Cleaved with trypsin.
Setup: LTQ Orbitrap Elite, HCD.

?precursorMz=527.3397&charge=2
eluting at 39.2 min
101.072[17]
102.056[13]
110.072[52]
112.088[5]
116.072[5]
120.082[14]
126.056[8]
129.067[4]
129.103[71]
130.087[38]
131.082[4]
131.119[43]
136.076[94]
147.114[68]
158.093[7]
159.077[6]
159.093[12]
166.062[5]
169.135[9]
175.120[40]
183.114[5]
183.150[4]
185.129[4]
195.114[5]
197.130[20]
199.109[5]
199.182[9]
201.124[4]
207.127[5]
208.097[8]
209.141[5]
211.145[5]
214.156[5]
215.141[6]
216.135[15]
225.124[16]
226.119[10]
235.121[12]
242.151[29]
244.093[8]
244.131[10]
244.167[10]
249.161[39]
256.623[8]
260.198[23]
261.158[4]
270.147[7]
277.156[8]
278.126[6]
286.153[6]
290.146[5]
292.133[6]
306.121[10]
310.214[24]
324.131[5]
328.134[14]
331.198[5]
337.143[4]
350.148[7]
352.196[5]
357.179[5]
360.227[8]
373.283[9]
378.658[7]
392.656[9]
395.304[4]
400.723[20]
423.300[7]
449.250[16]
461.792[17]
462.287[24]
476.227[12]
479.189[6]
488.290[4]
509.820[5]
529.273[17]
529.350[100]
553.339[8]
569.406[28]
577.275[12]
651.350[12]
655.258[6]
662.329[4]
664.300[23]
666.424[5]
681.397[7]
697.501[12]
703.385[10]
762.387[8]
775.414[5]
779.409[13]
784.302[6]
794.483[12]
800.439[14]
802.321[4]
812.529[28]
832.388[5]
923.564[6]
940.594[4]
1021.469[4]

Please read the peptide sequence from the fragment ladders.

Precursor at m/z 527.3397 and 2+, hence neutral mass 1052.665 Da.

The y ions, taken from the C-terminus, build up from water plus a proton (19.018):
y1 147.114: +128.096 = K
y2 260.198: +113.084 = L/I
y3 373.283: +113.085 = L/I
y5 569.406: +196.123 = maybe P + V; order not shown
y6 697.501: +128.095 = K
y7 812.529: +115.028 = D
y8 940.594: +128.065 = Q
Last y ion to MH+: 113.08 = L/I

b ions, from the N-terminus, starting at a proton (1.007):
b2 242.151: +241.144 = maybe L/I + Q; order not shown
b3 357.179: +115.028 = D
b? 681.397: +324.218 = unidentified residues
b? 794.483: +113.086 = L/I
MH+ - H2O - last b ion: 241.18 = maybe K + L/I; order not shown

Together the steps give LQDK<196.123>LLK, with each open stretch written as its mass. Read L as L or I.

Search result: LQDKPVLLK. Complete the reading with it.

The gap of 196.123 is PV, calculated 196.121.
Peptide mass: 1052.659 Da (calculated).

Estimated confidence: confident
Explained peaks: 129.103 = y1-18 | 147.114 = y1 | 130.087 = y1-17 | 242.151 = b2 | 812.529 = y7 | 569.406 = y5 | 310.214 = internal-PVL | 462.287 = y8-17(2+) | 260.198 = y2 | 101.072 = imm(Q) | 461.792 = y8-18(2+) | 225.124 = b2-17 | 794.483 = b7 | 697.501 = y6 | 373.283 = y3 | 423.300 = internal-PVLL | 681.397 = b6 | 923.564 = y8-17 | 357.179 = b3 | 214.156 = a2 | 940.594 = y8
Likely co-fragmented peptide: EGHPHDELSTWDR, charge 3, m/z 526.90; its peaks: 175.120 = y1 | 290.146 = y2 | 324.131 = b3 | 476.227 = y3 | 577.275 = y4 | 802.321 = b7 | 1021.469 = y8